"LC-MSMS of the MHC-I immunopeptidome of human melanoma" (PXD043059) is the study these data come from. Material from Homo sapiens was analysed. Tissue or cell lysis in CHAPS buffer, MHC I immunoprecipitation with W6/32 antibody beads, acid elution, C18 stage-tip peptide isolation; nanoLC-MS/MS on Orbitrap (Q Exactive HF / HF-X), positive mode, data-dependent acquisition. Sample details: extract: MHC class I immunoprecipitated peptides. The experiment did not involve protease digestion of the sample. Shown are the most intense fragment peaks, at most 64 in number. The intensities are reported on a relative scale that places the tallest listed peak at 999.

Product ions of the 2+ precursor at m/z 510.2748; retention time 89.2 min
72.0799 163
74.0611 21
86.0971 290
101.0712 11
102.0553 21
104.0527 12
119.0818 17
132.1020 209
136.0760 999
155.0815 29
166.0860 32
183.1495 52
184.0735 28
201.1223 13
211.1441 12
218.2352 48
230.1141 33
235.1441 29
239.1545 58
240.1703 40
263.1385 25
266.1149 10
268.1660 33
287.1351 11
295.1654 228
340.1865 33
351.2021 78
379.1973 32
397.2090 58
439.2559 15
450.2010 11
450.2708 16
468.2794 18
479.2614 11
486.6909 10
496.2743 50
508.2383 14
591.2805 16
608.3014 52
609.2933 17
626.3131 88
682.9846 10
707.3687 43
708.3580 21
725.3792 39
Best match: TQGPIEVYL
Confidence: 98%
Chemical formula: C47H74N10O15; Bond coverage: 5 of 8; Neutral mass: 1018.535 Da
Peaks accounted for:
imm. Y	136.0760
imm. L/I	86.0971
y_2	295.1654
y_1	132.1020
imm. V	72.0799
b_6	626.3131
internal-GPIE	397.2090
internal-PI-CO	183.1495
b_6-H2O	608.3014
b_7-H2O	707.3687
b_7	725.3792
b_2	230.1141
internal-GPI	268.1660
internal-PIE	340.1865
internal-VY-CO	235.1441
internal-GP	155.0815
internal-VY	263.1385
a_1	74.0611
b_7-NH3	708.3580
imm. E	102.0553
b_6-NH3	609.2933
internal-PIEV	439.2559
internal-PI	211.1441
b_3	287.1351
b_5-H2O	479.2614
imm. Q	101.0712